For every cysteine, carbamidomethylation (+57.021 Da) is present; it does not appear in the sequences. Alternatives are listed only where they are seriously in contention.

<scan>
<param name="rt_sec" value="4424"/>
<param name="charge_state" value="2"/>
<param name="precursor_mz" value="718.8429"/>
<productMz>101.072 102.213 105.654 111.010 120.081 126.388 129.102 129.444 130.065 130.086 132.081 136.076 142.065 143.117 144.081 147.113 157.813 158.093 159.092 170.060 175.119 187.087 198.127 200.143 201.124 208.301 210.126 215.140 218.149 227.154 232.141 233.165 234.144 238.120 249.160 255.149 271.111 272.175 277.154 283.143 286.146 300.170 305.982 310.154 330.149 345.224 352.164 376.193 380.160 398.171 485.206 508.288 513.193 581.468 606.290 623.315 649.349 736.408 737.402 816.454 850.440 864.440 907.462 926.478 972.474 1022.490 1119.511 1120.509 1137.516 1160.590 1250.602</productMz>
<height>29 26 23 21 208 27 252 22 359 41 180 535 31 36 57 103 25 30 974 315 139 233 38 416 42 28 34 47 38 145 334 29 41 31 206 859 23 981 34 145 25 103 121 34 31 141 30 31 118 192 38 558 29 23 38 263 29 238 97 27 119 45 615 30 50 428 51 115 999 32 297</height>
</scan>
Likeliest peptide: WLDDGNLDYIGR
Match confidence: 99%
PTMs: none
Chemical formula: C64H93N17O21
Calculated mass: 1435.6732 Da
Error: -1.4 ppm
Cleavages seen: 10 of 11
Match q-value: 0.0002
Taxon: Clostridioides difficile
Precursor neutral mass: 1435.671 Da
Fragment annotation:
immonium Y	136.076
y1-NH3	158.093
immonium W	159.092
y1	175.119
y2	232.141
internal YI-CO	249.160
a2	272.175
internal YI	277.154
b2	300.170
y3	345.224
y4	508.288
y5-NH3	606.290
y5	623.315
y7	850.440
y8	907.462
y9	1022.490
y10-H2O	1119.511
y10	1137.516
y11	1250.602

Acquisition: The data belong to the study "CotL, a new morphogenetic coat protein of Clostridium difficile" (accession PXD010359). The sample under study is from Clostridioides difficile 630. The sample: strain: 630; material: spores; extract: total spore proteins, urea 8 M. Proteolysis was carried out with trypsin. Tandem mass spectra were obtained on Q Exactive HF by means of HCD fragmentation.